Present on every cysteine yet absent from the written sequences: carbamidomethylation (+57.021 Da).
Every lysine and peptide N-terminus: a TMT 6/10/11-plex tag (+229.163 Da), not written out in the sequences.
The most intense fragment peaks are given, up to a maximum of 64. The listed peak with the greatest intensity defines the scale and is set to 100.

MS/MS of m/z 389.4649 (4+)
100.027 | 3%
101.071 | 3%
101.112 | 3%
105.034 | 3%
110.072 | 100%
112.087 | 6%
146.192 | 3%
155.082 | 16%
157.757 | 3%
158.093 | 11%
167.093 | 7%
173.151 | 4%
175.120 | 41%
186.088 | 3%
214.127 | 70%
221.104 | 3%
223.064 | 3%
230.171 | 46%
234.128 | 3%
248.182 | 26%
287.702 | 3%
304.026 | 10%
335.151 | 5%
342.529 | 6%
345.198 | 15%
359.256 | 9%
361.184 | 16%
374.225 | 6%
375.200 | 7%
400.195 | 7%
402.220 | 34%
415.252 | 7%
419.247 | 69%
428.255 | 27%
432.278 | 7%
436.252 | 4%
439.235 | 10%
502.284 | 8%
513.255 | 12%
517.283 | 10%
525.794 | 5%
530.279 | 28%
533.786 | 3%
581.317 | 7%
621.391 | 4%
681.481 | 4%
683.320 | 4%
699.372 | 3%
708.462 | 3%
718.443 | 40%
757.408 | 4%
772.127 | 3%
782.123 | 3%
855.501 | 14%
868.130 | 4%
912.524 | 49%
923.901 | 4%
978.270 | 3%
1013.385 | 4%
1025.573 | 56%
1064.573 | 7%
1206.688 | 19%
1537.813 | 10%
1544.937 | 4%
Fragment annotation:
175.120: y1 +R
361.184: y3 +GE
718.443: y4 +K
855.501: y5 +H
428.255: y5^2
912.524: y6 +G
1025.573: y7 +P(+15.99)
342.529: y7^3
345.198: b1 +D
402.220: b2 +G
530.279: b3 +Q
158.093: y1-NH3
419.247: y5-H2O^2
513.255: b3-NH3
683.320: b5-NH3
374.225: a2
502.284: a3
186.088: int. GQ
101.071: imm. Q
110.072: imm. H
112.087: imm. R-NH3
230.171: tag ion
Best hit: DGQP(+15.99)GHKGER (90%)
Modifications: oxidation on P4 | Molecular formula: C59[13C]8H109N19[15N]2O21 | From protein: Collagen alpha-2(I) chain (COL1A2, P08123) | Residues: 939-948 | Protein's organism: Homo sapiens | Measured neutral mass: 1553.830 Da | Stretches of unproven order: G8-E9

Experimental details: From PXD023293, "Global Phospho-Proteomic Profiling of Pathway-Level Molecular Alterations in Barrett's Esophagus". Derived from Homo sapiens. Recorded for this sample: material: esophageal biopsy; multiplexed: Barrett's esophagus, paired adjacent normal and non-Barrett's control biopsies. The peptides come from proteins digested with trypsin. The experiment used Q Exactive HF-X as its mass spectrometer. The peak lists were processed by MaxQuant, which moves fragments of known charge to their 1+ m/z.